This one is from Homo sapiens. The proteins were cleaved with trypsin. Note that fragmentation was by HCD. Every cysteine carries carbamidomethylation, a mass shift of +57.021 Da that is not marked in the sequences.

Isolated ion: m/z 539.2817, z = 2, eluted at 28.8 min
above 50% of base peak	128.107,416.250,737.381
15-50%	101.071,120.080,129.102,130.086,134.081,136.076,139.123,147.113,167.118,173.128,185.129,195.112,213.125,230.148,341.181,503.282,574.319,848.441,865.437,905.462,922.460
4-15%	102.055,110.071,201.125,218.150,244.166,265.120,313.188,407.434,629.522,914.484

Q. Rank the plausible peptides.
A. [+42.0106]-LGQYASPTAK (prob. 0.99)

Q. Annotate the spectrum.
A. 101.071 imm Q, 128.107 a1, 129.102 y1-H2O, 130.086 y1-NH3, 136.076 imm Y, 147.113 y1, 185.129 a2, 195.112 b2-H2O, 201.125 y2-NH3, 213.125 b2, 218.150 y2, 313.188 a3, 341.181 b3, 416.250 y4, 503.282 y5, 574.319 y6, 737.381 y7, 865.437 y8, 922.460 y9

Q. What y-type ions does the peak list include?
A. y1, y2, y4, y5, y6, y7, y8 and y9.

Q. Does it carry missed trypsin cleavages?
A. None present.